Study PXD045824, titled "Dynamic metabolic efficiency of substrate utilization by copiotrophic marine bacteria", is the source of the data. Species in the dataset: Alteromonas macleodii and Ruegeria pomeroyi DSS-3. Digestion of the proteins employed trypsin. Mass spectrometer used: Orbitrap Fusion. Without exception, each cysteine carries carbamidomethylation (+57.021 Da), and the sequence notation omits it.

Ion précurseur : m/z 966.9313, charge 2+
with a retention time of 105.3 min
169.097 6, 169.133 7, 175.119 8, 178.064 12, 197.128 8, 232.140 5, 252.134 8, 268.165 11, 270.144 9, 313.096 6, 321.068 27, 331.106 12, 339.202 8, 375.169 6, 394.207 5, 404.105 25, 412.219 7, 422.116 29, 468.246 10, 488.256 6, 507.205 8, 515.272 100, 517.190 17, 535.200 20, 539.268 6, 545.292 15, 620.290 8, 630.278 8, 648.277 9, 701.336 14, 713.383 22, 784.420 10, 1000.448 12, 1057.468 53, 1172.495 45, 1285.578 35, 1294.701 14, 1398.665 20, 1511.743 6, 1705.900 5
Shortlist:
1) CCTLLIDGPSDADPWGR, 99%
PTMs: only the fixed ones
Elemental formula: C81H125N23O28S2
Calculated mass: 1931.8506 Da
Bond coverage: 11 of 16
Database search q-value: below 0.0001
Protein: Aminomethyl transferase family protein (SPO0635, Q5LVR5)
Taxon: Ruegeria pomeroyi
Neutral mass: 1931.848 Da
Explained peaks: 515.272 [y4]; 1057.468 [y10]; 1172.495 [y11]; 1285.578 [y12]; 422.116 [b3]; 321.068 [b2]; 404.105 [b3-H2O]; 1398.665 [y13]; 535.200 [b4]; 517.190 [b4-H2O]; 701.336 [y6]; 1000.448 [y9]; 648.277 [b5]; 620.290 [a5]; 175.119 [y1]; 630.278 [b5-H2O]; 507.205 [a4]; 488.256 [internal CTLL]; 1511.743 [y14]; 375.169 [internal CTL]; 232.140 [y2]